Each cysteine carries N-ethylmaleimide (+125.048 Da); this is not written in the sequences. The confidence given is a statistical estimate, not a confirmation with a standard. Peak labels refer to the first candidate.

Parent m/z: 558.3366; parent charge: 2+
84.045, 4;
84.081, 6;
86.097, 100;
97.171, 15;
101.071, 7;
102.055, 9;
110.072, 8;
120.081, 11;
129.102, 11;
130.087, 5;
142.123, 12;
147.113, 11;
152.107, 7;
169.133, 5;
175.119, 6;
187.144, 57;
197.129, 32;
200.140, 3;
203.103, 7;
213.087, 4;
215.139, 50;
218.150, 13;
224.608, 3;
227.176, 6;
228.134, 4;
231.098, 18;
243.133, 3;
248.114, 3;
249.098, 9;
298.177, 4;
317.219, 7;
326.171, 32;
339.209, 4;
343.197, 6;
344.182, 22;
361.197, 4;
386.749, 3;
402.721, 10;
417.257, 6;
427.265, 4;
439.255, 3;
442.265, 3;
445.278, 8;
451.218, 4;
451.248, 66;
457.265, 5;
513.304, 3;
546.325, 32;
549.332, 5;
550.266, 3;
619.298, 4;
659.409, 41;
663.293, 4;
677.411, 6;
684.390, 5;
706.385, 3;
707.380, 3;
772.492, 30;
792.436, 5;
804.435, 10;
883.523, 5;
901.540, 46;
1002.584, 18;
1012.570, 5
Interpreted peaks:
147.113	y1
218.150	y2
317.219	y3
445.278	y4
546.325	y5
659.409	y6
772.492	y7
386.749	y7^2
901.540	y8
1002.584	y9
215.139	b2
344.182	b3
457.265	b4
129.102	y1-H2O
130.087	y1-NH3
200.140	y2-H2O
427.265	y4-H2O
883.523	y8-H2O
442.265	y8-H2O^2
197.129	b2-H2O
326.171	b3-H2O
439.255	b4-H2O
187.144	a2
549.332	p-H2O^2
203.103	int TE-CO
213.087	int TE-H2O
227.176	int IL
228.134	int QV
231.098	int TE
243.133	int EI
343.197	int LTQ
84.045	E-H2O immonium
84.081	K-NH3 immonium
86.097	L/I immonium
101.071	Q immonium
102.055	E immonium
Ranked matches:
1. LTEILTQVAK - 0.99
Modified residues: none
Molecular formula: C50H90N12O16
Error: -1.0 ppm
Share of listed intensity explained: 73%
Bonds covered: 9 of 9
Protein: Exportin-2 (Cse1, Q9XZU1)
Species: Drosophila melanogaster
Stretches of unproven order: none

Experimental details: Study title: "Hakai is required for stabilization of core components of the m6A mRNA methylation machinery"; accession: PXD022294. The origin of the sample is Drosophila melanogaster. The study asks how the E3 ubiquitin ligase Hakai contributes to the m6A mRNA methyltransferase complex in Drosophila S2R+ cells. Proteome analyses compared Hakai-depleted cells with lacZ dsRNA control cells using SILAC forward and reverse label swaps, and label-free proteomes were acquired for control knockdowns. The sample: strain: S2R+; material: cells; genotype: control knockdown (lacZ dsRNA). Digestion: trypsin. Precursors were fragmented using HCD; instrument: Q Exactive Plus.